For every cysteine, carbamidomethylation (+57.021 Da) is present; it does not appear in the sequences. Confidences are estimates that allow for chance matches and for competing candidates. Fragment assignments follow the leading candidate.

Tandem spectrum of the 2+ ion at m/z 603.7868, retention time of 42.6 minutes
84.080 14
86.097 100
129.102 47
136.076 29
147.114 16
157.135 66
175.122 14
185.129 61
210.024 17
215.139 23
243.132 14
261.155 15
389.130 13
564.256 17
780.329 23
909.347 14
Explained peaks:
84.080 → imm. K-NH3
86.097 → imm. L/I
129.102 → y1-H2O
147.114 → y1
157.135 → a2
185.129 → b2
261.155 → y2
389.130 → int. SEGD
780.329 → y7
909.347 → y8
Putative peptide: IALESEGDMNK (0.99)
Calculated mass: 1205.5598 Da
Matched intensity: 76%
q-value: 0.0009
Species: Streptococcus pneumoniae
Observed mass: 1205.559 Da
Order not shown by the fragments: I1-A2, S5-M9

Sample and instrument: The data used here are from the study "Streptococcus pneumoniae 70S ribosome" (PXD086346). Sample from Streptococcus pneumoniae TIGR4. The study checks for ribosomal protein bL27 and its N-terminal processing in purified 70S ribosomes of Streptococcus pneumoniae. Ribosomes from wild-type TIGR4 are compared with those from a TIGR4 mutant lacking the Prp protease, one run each. Sample conditions: strain: TIGR4; material: purified 70S ribosome; extract: in-gel trypsin digest, three gel slices. Proteins were subjected to digestion with trypsin. The instrument in this experiment was Q Exactive HF.